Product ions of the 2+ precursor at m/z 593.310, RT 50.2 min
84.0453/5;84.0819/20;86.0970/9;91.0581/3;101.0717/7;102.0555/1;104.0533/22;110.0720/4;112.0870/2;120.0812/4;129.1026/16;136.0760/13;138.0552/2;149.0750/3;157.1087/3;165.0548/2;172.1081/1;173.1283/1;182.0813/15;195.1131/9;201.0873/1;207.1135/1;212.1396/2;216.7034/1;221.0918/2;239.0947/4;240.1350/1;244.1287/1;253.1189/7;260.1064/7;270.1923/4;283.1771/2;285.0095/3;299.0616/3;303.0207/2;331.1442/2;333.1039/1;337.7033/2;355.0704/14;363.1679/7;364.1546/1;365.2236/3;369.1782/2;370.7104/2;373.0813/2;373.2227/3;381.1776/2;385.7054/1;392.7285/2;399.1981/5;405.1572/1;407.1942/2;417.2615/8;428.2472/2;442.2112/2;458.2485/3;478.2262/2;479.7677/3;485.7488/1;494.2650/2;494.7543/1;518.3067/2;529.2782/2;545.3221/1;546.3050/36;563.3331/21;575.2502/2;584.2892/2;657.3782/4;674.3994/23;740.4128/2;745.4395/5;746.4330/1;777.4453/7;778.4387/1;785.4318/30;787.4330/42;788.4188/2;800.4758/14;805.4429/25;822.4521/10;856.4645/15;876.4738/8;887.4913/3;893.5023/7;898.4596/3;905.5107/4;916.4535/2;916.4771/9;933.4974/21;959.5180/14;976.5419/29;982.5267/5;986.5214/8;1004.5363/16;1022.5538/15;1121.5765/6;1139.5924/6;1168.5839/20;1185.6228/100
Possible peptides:
1. RLFEKMQAY (confidence 0.99)
Modifications: none
Formula: C54H84N14O14S
Explained intensity: 46%
Order not fixed by the main ion series: R1-L2
Ions assigned:
- imm(E-18), 84.0453
- imm(K-17), 84.0819
- imm(L/I), 86.0970
- imm(Q), 101.0717
- imm(E), 102.0555
- imm(M), 104.0533
- imm(R-17), 112.0870
- imm(F), 120.0812
- imm(Y), 136.0760
- y1, 182.0813
- y2, 253.1189
- b2, 270.1923
- internal-MQA, 331.1442
- b5(2+), 337.7033
- y3-18, 363.1679
- y3-17, 364.1546
- y3, 381.1776
- b3, 417.2615
- b7-18(2+), 458.2485
- a4, 518.3067
- b4-17, 529.2782
- b4, 546.3050
- b5-17, 657.3782
- b5, 674.3994
- a6, 777.4453
- b6-18, 787.4330
- b6-17, 788.4188
- b6, 805.4429
- b7-17, 916.4771
- b7, 933.4974
- a8, 976.5419
- b8-18, 986.5214
- b8, 1004.5363

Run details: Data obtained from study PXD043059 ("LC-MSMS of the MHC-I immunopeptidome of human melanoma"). Source species: Homo sapiens. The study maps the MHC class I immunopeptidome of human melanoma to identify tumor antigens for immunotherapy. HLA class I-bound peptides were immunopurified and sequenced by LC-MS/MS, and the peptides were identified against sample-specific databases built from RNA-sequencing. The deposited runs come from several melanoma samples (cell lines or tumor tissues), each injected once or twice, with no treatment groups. Sample conditions: extract: MHC class I immunoprecipitated peptides. The peptides under study were measured in the absence of a protease digestion step. Instrument for these spectra: orbitrap.